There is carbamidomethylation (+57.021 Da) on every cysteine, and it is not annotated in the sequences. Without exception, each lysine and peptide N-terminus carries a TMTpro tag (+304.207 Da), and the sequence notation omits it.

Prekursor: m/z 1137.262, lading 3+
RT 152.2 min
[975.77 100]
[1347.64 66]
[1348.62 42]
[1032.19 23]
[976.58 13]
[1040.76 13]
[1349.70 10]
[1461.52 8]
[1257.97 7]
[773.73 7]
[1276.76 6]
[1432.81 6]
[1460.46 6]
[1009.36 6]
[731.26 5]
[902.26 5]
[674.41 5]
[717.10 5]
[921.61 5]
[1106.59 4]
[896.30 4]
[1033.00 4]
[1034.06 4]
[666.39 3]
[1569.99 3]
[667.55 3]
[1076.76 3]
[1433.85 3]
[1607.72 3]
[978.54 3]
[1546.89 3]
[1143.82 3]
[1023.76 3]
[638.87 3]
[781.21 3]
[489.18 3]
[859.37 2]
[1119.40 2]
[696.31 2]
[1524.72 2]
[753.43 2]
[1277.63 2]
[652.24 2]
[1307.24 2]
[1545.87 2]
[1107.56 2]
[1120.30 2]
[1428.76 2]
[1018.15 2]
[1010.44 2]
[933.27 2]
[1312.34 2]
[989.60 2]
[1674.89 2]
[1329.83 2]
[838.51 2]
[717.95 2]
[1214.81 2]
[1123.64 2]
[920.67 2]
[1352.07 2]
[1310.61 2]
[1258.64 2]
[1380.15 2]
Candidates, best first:
1) LFTSPAGQGLGVLEQFIPLQLDEYGCPR (very high)
Mods: only the fixed ones | Elemental formula: C149[13C]7H242N36[15N]2O45S | Monoisotopic mass: 3408.7713 Da | Share of listed intensity explained: 71% | Bonds covered: 18 of 27 | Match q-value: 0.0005 | Organism: Homo sapiens | Order not shown by the fragments: L1-T3, P5-A6, G9-L10, G11-V12, P18-Q20, G25-C26, P27-R28
Fragment annotation:
[975.77 100] [b16++]
[1347.64 66] [y11+]
[1348.62 42] [y11+ 13C]
[1032.19 23] [b17++]
[976.58 13] [unknown]
[1040.76 13] [unknown]
[1349.70 10] [unknown]
[1461.52 8] [b24++]
[1257.97 7] [unknown]
[773.73 7] [unknown]
[1276.76 6] [b10+]
[1432.81 6] [b12+]
[1460.46 6] [unknown]
[1009.36 6] [y8+]
[731.26 5] [unknown]
[902.26 5] [unknown]
[674.41 5] [y11++]
[717.10 5] [unknown]
[921.61 5] [b6+]
[1106.59 4] [b8+]
[896.30 4] [y7+]
[1033.00 4] [unknown]
[1034.06 4] [unknown]
[666.39 3] [b3+]
[1569.99 3] [b26++]
[667.55 3] [unknown]
[1076.76 3] [unknown]
[1433.85 3] [b12+ 13C]
[1607.72 3] [y13+]
[978.54 3] [b7+]
[1546.89 3] [unknown]
[1143.82 3] [unknown]
[1023.76 3] [unknown]
[638.87 3] [unknown]
[781.21 3] [y6+]
[489.18 3] [y4+]
[859.37 2] [y14-H2O++]
[1119.40 2] [y9-H2O+]
[696.31 2] [unknown]
[1524.72 2] [unknown]
[753.43 2] [b4+]
[1277.63 2] [b10+ 13C]
[652.24 2] [y5+]
[1307.24 2] [unknown]
[1545.87 2] [b13+]
[1107.56 2] [b8+ 13C]
[1120.30 2] [y9-H2O+ 13C]
[1428.76 2] [unknown]
[1018.15 2] [unknown]
[1010.44 2] [y8+ 13C]
[933.27 2] [unknown]
[1312.34 2] [unknown]
[989.60 2] [unknown]
[1674.89 2] [b14+]
[1329.83 2] [unknown]
[838.51 2] [unknown]
[717.95 2] [unknown]
[1214.81 2] [unknown]
[1123.64 2] [unknown]
[920.67 2] [unknown]
[1352.07 2] [unknown]
[1310.61 2] [unknown]
[1258.64 2] [unknown]
[1380.15 2] [unknown]

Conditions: Sample: Homo sapiens. The sample: strain: HEK293A; material: cells; extract: streptavidin pulldown of biotinylated proteins; multiplexed conditions: Galphaq(Q209L)-TurboID, Galphaq(wild type)-TurboID, TurboID-CaaX control. The peptides come from proteins digested with trypsin. Spectra from Orbitrap Fusion, fragmentation method CID. Low-resolution MS/MS; allow 0.5 m/z on fragment masses.